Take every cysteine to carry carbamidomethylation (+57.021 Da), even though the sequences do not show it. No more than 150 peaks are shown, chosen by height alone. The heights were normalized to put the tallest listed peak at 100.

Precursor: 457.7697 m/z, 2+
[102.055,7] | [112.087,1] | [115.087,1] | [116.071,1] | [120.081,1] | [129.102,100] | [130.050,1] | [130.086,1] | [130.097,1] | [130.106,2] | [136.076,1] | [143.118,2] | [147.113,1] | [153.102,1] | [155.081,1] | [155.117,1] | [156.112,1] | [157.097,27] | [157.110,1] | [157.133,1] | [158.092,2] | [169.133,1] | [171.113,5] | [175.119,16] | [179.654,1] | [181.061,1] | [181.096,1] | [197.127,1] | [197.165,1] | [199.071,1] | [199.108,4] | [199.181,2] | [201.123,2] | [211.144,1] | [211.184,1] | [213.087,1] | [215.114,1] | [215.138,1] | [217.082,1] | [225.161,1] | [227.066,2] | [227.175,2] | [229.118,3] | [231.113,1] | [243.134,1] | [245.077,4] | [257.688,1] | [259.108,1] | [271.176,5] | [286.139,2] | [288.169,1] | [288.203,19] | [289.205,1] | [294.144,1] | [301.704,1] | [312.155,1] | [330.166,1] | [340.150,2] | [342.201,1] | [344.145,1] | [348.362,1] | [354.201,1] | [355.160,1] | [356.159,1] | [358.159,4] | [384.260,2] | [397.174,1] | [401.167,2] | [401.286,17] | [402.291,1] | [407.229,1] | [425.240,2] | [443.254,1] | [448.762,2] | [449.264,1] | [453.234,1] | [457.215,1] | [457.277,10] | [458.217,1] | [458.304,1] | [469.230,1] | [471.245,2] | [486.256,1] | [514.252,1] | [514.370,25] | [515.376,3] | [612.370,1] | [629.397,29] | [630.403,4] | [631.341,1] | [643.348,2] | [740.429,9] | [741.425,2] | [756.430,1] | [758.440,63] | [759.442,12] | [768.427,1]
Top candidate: GVEDLILR
Estimated probability: 99%
Not ruled out: -
Modifications: none | Error: +1.7 ppm | Explained intensity: 84% | Bonds covered: 6 of 7 | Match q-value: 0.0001
Ions assigned:
175.12,y(1) +R
288.20,y(2) +L
401.29,y(3) +I
514.37,y(4) +L
257.69,y(4)++
629.40,y(5) +D
758.44,y(6) +E
157.10,b(2) +GV
286.14,b(3) +E
401.17,b(4) +D
514.25,b(5) +L
157.11,y(1)-H2O
158.09,y(1)-NH3
271.18,y(2)-NH3
384.26,y(3)-NH3
612.37,y(5)-NH3
129.10,a(2)
486.26,a(5)
448.76,p-H2O++
199.18,LI-CO internal
201.12,VE-CO internal
217.08,ED-CO internal
227.07,ED-H2O internal
227.18,LI internal
229.12,VE internal
245.08,ED internal
340.15,EDL-H2O internal
342.20,DLI internal
344.15,VED internal
358.16,EDL internal
471.25,EDLI internal
102.06,imm(E)
112.09,imm(R-NH3)
289.21,y(2) iso1
402.29,y(3) iso1
449.26,p-H2O++ iso1
515.38,y(4) iso1
630.40,y(5) iso1
759.44,y(6) iso1

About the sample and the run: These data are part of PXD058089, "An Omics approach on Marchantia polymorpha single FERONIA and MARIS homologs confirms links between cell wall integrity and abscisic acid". The material is from Marchantia polymorpha. Conditions of this sample: run type: fraction series; material: thallus with rhizoids; pooled conditions: Tak-1, Tak-2, Mpfer-1, Mpmri-1; extract: strong cation exchange fractionation; fraction: SCX fraction 6. Digestion of the proteins employed trypsin. MS instrument: Q Exactive Plus | fragmentation: HCD.